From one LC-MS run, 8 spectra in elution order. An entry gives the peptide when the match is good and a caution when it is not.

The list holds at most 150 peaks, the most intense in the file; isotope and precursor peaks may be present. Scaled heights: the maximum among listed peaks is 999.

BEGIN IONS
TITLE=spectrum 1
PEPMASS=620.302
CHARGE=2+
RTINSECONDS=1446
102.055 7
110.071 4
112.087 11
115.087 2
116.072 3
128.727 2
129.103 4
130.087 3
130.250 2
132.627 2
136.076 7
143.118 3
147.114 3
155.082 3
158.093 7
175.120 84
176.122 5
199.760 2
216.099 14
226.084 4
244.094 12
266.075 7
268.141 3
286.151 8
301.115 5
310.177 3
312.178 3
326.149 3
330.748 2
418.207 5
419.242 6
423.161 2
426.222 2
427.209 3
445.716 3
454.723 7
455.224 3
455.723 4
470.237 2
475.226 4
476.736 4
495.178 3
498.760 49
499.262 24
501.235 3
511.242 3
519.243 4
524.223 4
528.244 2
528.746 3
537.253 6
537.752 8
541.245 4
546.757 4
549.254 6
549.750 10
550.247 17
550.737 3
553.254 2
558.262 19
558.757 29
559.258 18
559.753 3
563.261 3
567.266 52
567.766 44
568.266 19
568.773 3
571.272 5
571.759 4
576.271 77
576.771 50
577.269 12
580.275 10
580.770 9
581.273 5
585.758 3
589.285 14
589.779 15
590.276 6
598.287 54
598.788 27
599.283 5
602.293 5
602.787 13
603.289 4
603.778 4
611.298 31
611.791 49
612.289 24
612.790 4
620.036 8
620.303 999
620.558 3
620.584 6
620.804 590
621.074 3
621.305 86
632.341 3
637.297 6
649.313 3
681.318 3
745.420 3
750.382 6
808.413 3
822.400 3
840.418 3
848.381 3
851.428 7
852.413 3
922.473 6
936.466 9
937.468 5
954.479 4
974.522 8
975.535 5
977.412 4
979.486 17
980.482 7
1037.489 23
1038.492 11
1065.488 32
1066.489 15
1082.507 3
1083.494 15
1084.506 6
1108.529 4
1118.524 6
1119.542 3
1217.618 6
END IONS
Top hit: NEGATLITGGER + a sodium ion in place of a proton (+21.982 Da) (site open)
Certainty: 90%
Not ruled out: none found
Taxon: Saccharomyces cerevisiae; Observed mass: 1238.589 Da
Peak assignments:
  102.055 immonium E
  112.087 immonium R-NH3
  158.093 y1-NH3
  175.120 y1
  176.122 y1 isotope
  216.099 int TGG
  226.084 int GGE-H2O
  244.094 int GGE
  266.075 b2
  286.151 y2-H2O
  418.207 y4
  495.178 b5
  501.235 y5-H2O
  519.243 y5
  611.298 precursor-H2O^2+
  611.791 precursor-NH3^2+
  612.289 precursor-NH3^2+ isotope
  612.790 precursor-NH3^2+ 2nd isotope
  620.303 precursor^2+
  620.804 precursor^2+ isotope
  621.305 precursor^2+ 2nd isotope
  632.341 y6
  745.420 y7
  822.400 b8
  974.522 y10
  1037.489 a11
  1038.492 a11 isotope
  1065.488 b11
  1066.489 b11 isotope
  1108.529 y11-NH3

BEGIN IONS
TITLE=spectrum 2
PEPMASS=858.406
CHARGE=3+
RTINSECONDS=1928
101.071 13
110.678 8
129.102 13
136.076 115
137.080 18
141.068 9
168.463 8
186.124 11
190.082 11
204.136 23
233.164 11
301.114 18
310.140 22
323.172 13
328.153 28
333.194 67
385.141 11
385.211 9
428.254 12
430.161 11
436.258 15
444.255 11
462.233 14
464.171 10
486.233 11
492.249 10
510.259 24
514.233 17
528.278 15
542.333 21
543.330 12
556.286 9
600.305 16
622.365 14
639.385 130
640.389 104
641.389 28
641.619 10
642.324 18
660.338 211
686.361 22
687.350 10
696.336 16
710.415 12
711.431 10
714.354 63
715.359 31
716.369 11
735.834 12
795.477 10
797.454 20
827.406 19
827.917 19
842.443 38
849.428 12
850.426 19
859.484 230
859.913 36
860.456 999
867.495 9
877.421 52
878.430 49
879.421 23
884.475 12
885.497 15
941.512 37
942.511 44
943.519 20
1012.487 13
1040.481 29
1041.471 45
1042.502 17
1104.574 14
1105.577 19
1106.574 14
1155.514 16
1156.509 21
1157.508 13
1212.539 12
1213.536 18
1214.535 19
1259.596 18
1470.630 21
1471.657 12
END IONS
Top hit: REGNVSAYYN[Deamidated]GQEYGSSAPPQLGK
Certainty: 40%
Not ruled out: none found
Observed mass: 2572.196 Da
Peak assignments:
  101.071 immonium Q
  129.102 y1-H2O
  136.076 immonium Y
  137.080 immonium Y isotope
  186.124 y2-H2O
  204.136 y2
  301.114 int EGN
  323.172 int PPQ
  428.254 y4-NH3
  430.161 int N[Deamidated]GQE
  436.258 int PPQL
  542.333 y5
  556.286 b5
  622.365 y6-NH3
  639.385 y6
  640.389 y6 isotope
  641.389 y6 2nd isotope
  686.361 a7
  696.336 b7-H2O
  710.415 y7
  714.354 b7
  715.359 b7 isotope
  797.454 y8
  849.428 a8
  877.421 b8
  878.430 b8 isotope
  884.475 y9
  941.512 y10
  942.511 y10 isotope
  943.519 y10 2nd isotope
  1012.487 a9
  1040.481 b9
  1104.574 y11
  1155.514 b10
  1156.509 b10 isotope
  1157.508 b10 2nd isotope
  1212.539 b11

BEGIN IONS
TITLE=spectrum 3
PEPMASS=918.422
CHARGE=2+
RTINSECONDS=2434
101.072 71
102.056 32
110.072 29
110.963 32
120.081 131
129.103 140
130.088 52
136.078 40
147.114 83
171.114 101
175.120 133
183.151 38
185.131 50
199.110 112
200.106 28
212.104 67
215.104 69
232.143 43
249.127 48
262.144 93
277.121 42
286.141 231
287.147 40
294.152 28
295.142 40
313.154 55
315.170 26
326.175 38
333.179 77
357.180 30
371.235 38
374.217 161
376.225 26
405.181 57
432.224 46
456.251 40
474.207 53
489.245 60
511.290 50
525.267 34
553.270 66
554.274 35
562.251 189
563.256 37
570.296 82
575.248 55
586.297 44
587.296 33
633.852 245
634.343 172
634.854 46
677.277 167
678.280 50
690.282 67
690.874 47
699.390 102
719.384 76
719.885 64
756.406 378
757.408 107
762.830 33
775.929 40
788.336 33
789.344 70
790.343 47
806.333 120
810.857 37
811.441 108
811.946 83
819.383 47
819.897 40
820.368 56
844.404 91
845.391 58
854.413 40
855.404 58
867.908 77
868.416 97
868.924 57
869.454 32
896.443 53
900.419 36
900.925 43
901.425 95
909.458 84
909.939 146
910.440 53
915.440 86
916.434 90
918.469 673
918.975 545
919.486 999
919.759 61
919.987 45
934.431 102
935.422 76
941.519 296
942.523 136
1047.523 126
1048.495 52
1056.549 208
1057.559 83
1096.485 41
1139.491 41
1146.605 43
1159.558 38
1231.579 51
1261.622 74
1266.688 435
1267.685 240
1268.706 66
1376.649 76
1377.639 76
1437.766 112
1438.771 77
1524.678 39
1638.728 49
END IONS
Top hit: TPNFDDVLKEN[Deamidated]NDADK
Certainty: 95%
Not ruled out: none found
Modifications: deamidation on N11; Matched intensity: 22%; Taxon: Saccharomyces cerevisiae; Observed mass: 1834.829 Da; Stretches of unproven order: N12-D13
Peak assignments:
  102.056 immonium E
  120.081 immonium F
  129.103 y1-H2O
  130.088 y1-NH3
  147.114 y1
  171.114 a2
  199.110 b2
  262.144 y2
  295.142 b3-H2O
  313.154 b3
  315.170 y3-H2O
  333.179 y3
  562.251 y5
  563.256 y5 isotope
  575.248 b5
  677.277 y6
  678.280 y6 isotope
  690.282 b6
  789.344 b7
  790.343 b7 isotope
  806.333 y7
  810.857 y14-NH3^2+
  819.383 y14^2+
  867.908 y15^2+
  868.416 y15^2+ isotope
  868.924 y15^2+ 2nd isotope
  934.431 y8
  1047.523 y9
  1159.558 b10
  1261.622 y11
  1376.649 y12

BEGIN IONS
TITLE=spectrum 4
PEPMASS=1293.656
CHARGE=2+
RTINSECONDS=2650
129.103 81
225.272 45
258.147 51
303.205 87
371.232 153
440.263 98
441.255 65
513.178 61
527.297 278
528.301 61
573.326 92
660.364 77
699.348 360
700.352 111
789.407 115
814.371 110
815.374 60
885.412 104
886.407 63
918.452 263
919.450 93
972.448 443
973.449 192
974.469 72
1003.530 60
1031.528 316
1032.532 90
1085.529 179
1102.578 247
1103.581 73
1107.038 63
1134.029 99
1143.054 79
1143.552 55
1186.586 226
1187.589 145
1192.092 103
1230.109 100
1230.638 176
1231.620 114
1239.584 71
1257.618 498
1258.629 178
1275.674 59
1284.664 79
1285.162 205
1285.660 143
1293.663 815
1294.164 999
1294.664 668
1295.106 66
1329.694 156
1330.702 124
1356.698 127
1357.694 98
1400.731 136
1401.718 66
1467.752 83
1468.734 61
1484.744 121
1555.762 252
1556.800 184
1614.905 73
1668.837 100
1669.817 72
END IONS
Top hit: KEITTSEEIAQVATISAN[Deamidated]GDSHVGK
Certainty: 99%
Not ruled out: none found
Modifications: deamidation on N18; Matched intensity: 87%; Taxon: Saccharomyces cerevisiae; Observed mass: 2585.297 Da; Stretches of unproven order: K1-E2, G19-D20, G24-K25
Peak assignments:
  129.103 y1-H2O
  258.147 b2
  303.205 y3
  371.232 b3
  440.263 y4
  527.297 y5
  528.301 y5 isotope
  573.326 b5
  660.364 b6
  699.348 y7
  700.352 y7 isotope
  789.407 b7
  814.371 y8
  815.374 y8 isotope
  885.412 y9
  886.407 y9 isotope
  918.452 b8
  919.450 b8 isotope
  972.448 y10
  973.449 y10 isotope
  1031.528 b9
  1032.532 b9 isotope
  1085.529 y11
  1102.578 b10
  1103.581 b10 isotope
  1134.029 b22-NH3^2+
  1186.586 y12
  1187.589 y12 isotope
  1192.092 b23^2+
  1230.638 b11
  1239.584 y13-H2O
  1257.618 y13
  1258.629 y13 isotope
  1284.664 precursor-H2O^2+
  1285.162 precursor-NH3^2+
  1285.660 precursor-NH3^2+ isotope
  1293.663 precursor^2+
  1294.164 precursor^2+ isotope
  1294.664 precursor^2+ 2nd isotope
  1329.694 b12
  1330.702 b12 isotope
  1356.698 y14
  1357.694 y14 isotope
  1400.731 b13
  1484.744 y15
  1555.762 y16
  1668.837 y17

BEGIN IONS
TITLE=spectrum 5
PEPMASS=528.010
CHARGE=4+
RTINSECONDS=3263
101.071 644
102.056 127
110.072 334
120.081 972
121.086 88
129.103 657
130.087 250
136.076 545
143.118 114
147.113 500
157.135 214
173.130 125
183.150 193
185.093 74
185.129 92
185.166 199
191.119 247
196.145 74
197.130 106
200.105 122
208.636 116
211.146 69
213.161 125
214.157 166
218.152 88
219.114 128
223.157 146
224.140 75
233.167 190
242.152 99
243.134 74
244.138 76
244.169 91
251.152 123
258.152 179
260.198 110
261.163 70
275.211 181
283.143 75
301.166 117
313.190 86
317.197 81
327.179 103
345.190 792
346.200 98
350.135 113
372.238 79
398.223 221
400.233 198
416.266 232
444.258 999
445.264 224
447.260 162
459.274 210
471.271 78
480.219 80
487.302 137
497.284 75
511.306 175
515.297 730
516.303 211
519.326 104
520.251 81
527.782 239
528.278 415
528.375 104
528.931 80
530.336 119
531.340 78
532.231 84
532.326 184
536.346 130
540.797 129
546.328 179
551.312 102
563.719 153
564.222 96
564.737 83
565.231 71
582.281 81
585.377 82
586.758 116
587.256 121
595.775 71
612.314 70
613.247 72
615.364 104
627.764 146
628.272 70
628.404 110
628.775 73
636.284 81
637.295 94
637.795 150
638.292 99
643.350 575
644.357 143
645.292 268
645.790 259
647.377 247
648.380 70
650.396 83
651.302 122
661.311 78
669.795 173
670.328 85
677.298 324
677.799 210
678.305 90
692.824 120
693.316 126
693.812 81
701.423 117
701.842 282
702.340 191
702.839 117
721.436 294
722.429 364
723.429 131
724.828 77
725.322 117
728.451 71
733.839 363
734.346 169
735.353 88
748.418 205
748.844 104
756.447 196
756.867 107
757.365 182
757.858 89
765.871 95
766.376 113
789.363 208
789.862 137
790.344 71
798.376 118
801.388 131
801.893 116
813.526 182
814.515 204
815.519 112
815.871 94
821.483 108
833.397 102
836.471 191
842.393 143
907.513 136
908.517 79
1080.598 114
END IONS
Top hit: RSTVAQLVQTLEQHDAM[Oxidation]K plus a calcium ion in place of two protons (+37.947 Da), site not determined
Certainty: 90%
Not ruled out: none found
Taxon: Saccharomyces cerevisiae; Observed mass: 2108.011 Da
Peak assignments:
  101.071 immonium Q
  110.072 immonium H
  129.103 y1-H2O
  130.087 y1-NH3
  147.113 y1
  244.138 b2
  258.152 b5^2+
  313.190 int AQL
  317.197 a3
  327.179 b3-H2O
  345.190 b3
  416.266 a4
  444.258 b4
  445.264 b4 isotope
  480.219 y4
  487.302 a5
  497.284 b5-H2O
  515.297 b5
  516.303 b5 isotope
  582.281 b15^3+
  615.364 a6
  627.764 y10^2+
  643.350 b6
  644.357 b6 isotope
  677.298 y11^2+
  677.799 y11^2+ isotope
  678.305 y11^2+ 2nd isotope
  701.842 y12-CH4SO^2+
  702.340 y12-CH4SO^2+ isotope
  702.839 y12-CH4SO^2+ 2nd isotope
  724.828 y12-H2O^2+
  725.322 y12-NH3^2+
  728.451 a7
  733.839 y12^2+
  734.346 y12^2+ isotope
  756.447 b7
  789.363 y13-NH3^2+
  789.862 y13-NH3^2+ isotope
  801.388 y14-CH4SO^2+
  801.893 y14-CH4SO^2+ isotope
  833.397 y14^2+

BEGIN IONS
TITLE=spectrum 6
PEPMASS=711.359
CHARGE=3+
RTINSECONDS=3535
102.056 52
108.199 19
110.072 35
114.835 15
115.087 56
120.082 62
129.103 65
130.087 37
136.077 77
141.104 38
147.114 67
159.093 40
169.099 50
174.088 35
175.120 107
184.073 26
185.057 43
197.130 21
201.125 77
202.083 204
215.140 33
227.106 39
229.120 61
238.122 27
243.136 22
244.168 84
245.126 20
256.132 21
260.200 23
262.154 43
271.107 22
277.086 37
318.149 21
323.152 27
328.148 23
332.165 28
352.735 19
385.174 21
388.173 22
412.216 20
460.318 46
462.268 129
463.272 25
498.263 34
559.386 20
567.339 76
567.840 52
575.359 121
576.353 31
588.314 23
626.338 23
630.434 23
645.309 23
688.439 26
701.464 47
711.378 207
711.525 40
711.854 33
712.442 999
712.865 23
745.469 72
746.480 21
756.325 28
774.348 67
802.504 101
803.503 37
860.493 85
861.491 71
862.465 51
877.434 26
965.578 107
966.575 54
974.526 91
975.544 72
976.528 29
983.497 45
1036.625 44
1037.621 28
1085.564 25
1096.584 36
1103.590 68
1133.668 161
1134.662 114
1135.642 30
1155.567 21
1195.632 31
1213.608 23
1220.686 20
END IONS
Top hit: AAPETGIM[Oxidation]ELENN[Deamidated]GLITVSR
Certainty: 85%
Not ruled out: AAP[Oxidation]ETGIMELENN[Deamidated]GLITVSR, probability 5%
The doubt is over which residue is modified.
Modifications: oxidation on M8 and deamidation on N13; Matched intensity: 20%; Taxon: Saccharomyces cerevisiae; Observed mass: 2131.055 Da; Stretches of unproven order: A1-L10, T17-V18
Peak assignments for the first candidate:
  102.056 immonium E
  115.087 a2
  175.120 y1
  245.126 y2-NH3
  262.154 y2
  318.149 int GIM[Oxidation]
  385.174 int PETG
  462.268 y4
  463.272 y4 isotope
  498.263 int PETGI
  575.359 y5
  688.439 y6
  745.469 y7
  860.493 y8
  861.491 y8 isotope
  974.526 y9
  1085.564 y10-H2O
  1103.590 y10

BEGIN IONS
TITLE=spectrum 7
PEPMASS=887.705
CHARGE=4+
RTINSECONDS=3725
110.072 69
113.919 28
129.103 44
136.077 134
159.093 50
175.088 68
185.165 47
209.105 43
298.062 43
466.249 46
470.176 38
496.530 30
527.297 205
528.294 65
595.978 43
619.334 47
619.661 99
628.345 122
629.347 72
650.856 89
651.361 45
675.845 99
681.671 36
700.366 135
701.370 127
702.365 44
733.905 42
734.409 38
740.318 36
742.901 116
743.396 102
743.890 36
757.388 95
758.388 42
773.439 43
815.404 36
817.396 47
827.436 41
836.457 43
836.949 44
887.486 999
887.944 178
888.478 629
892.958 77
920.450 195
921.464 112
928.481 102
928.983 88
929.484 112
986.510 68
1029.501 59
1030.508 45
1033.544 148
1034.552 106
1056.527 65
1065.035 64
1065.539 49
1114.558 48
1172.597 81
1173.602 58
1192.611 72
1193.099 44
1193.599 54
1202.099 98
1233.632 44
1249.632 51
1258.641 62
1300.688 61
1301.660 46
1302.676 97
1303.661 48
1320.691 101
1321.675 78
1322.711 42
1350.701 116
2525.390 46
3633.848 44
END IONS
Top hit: HATRPPLPTLDTPSWNAN[Deamidated]SAVSSIIYETPAPSR
Certainty: 95%
Not ruled out: none found
Modifications: deamidation on N18; Matched intensity: 43%; Taxon: Saccharomyces cerevisiae; Observed mass: 3546.791 Da; Stretches of unproven order: H1-A2, T3-R4, P5-L7, P8-T12, P13-S14, W15-N16, N18-S19, S23-I24, P29-R33
Peak assignments:
  110.072 immonium H
  136.077 immonium Y
  159.093 immonium W
  209.105 b2
  466.249 b4
  527.297 y5
  619.334 b17^3+
  628.345 y6
  629.347 y6 isotope
  650.856 b12^2+
  651.361 b12^2+ isotope
  733.905 b14-H2O^2+
  734.409 b14-H2O^2+ isotope
  742.901 b14^2+
  743.396 b14^2+ isotope
  757.388 y7
  758.388 y7 isotope
  773.439 b7
  827.436 b15-NH3^2+
  892.958 b16^2+
  920.450 y8
  928.481 b17^2+
  928.983 b17^2+ isotope
  929.484 b17^2+ 2nd isotope
  1029.501 b19^2+
  1033.544 y9
  1034.552 y9 isotope
  1056.527 b20-NH3^2+
  1065.035 b20^2+
  1065.539 b20^2+ isotope
  1114.558 b21^2+
  1192.611 b23-H2O^2+
  1233.632 y11
  1249.632 b24-NH3^2+
  1300.688 b12
  1302.676 y12-H2O
  1303.661 y12-NH3
  1320.691 y12

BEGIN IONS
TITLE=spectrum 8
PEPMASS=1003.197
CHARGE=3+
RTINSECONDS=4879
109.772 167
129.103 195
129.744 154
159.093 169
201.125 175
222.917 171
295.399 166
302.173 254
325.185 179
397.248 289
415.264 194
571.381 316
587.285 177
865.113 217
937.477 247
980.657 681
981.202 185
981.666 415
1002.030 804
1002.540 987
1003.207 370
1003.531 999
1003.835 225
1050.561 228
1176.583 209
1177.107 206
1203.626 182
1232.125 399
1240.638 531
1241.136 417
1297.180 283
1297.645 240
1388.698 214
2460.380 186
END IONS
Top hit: SITLLGAGTGINPLYQLAHHIVENPNDK + a sodium ion in place of a proton (+21.982 Da) (site open)
Certainty: 40%
Not ruled out: none found
Observed mass: 3006.569 Da
Peak assignments:
  129.103 y1-H2O
  201.125 b2
  302.173 b3
  397.248 b4-H2O
  415.264 b4
  587.285 y5
  1003.207 precursor^3+
  1176.583 y21^2+
  1203.626 y22-NH3^2+
  1232.125 y23-NH3^2+
  1240.638 y23^2+
  1241.136 y23^2+ isotope
  1297.180 y24^2+

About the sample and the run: The sample derives from Saccharomyces cerevisiae. The study screens AMPylated (and phosphorylated) proteins in yeast mitochondria from wild-type cells and cells lacking the SelO-family AMPylase Fmp40. Percoll-purified mitochondria from both strains were analysed label-free, alongside Trx3-myc pull-downs from both backgrounds. A role for Atp16 serine 29 modification in ATP synthase coupling was then tested with point mutants. Sample details: material: mitochondria; genotype: fmp40 deletion; method: Orbitrap Exploris 480, DDA positive mode. Proteolysis was carried out with trypsin. Method used for fragmentation: HCD.